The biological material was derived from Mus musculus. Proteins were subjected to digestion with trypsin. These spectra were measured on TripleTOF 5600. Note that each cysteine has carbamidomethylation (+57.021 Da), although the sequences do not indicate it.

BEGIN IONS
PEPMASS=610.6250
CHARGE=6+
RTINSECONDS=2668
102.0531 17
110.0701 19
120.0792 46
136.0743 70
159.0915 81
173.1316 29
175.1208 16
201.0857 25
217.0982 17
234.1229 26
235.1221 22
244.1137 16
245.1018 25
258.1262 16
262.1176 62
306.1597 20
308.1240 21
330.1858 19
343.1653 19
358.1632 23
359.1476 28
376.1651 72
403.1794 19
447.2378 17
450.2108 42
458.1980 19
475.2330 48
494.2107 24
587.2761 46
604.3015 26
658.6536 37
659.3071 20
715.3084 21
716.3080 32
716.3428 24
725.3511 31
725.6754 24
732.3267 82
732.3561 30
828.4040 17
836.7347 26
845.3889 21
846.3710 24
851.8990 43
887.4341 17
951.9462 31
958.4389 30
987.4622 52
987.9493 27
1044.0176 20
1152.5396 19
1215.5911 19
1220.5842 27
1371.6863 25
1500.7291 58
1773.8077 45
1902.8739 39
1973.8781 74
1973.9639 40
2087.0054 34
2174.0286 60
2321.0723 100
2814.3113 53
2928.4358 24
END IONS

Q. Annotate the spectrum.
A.
ion	m/z
immonium H	110.0701
immonium F	120.0792
immonium Y	136.0743
immonium W	159.0915
y1	175.1208
y4-NH3++	217.0982
a2	234.1229
b2-H2O	244.1137
b2	262.1176
y2	306.1597
internal SGY	308.1240
internal NVE	343.1653
b3	376.1651
a4	447.2378
y4	450.2108
b4-NH3	458.1980
b4	475.2330
y5	587.2761
y17+++	658.6536
b6-NH3	715.3084
y6	716.3080
y19+++	725.3511
b6	732.3267
b7-NH3	828.4040
y14++	851.8990
y15++	887.4341
y16++	951.9462
y8	958.4389
y17++	987.4622
y18++	1044.0176
b10	1152.5396
y10	1215.5911
y11	1371.6863
y12	1500.7291
y15	1773.8077
y16	1902.8739
y17	1973.8781
y18	2087.0054
y19	2174.0286
y20	2321.0723
b24	2814.3113

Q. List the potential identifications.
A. NFNVEQISGYWFSIAEASDEREKIEEHGSMR (confident)

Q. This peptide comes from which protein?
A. Major urinary protein 21 (Mup21, Q80YX8), residues 28 to 58.

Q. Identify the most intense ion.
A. The signal at m/z 2321.0723 is annotated y20: the last 20 residues (FSIAEASDEREKIEEHGSMR), charge 1+.